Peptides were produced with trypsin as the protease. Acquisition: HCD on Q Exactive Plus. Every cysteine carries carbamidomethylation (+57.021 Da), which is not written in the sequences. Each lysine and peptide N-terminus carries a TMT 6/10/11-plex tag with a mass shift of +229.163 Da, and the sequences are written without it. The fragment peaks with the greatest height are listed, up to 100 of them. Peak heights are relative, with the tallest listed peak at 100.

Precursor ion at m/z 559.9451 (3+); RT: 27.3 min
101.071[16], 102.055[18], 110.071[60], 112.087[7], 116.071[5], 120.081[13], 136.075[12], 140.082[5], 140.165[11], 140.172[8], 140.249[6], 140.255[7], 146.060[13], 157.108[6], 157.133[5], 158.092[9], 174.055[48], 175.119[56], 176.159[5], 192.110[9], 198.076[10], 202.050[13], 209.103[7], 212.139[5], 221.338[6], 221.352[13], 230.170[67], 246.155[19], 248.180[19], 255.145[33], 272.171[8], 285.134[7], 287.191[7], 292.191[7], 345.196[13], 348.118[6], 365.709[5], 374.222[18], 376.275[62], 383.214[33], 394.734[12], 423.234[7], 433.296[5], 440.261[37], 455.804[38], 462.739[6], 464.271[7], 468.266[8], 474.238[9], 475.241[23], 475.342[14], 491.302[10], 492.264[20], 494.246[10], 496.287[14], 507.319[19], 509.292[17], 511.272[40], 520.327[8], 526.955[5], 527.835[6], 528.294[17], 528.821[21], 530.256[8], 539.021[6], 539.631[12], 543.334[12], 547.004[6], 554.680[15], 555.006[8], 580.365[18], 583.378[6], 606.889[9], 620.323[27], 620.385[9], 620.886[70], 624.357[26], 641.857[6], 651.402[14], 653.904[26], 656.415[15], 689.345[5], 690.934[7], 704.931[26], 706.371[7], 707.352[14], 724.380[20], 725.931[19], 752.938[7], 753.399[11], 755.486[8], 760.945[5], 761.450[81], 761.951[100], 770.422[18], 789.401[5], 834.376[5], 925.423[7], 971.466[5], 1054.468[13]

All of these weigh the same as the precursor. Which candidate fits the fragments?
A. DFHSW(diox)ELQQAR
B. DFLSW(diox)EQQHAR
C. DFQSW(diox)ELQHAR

C; DFQSW(diox)ELQHAR.

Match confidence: 90%
Ions assigned: 101.071 immonium Q | 102.055 immonium E | 110.071 immonium H | 112.087 immonium R-17 | 120.081 immonium F | 157.108 y1-18 | 158.092 y1-17 | 175.119 y1 | 192.110 y3^2+ | 230.170 intact tag | 246.155 y2 | 345.196 b1 | 383.214 y3 | 464.271 a2 | 492.264 b2 | 494.246 y4-17 | 511.272 y4 | 620.323 b3 | 624.357 y5 | 689.345 b4-18 | 707.352 b4 | 753.399 y6 | 925.423 b5 | 971.466 y7 | 1054.468 b6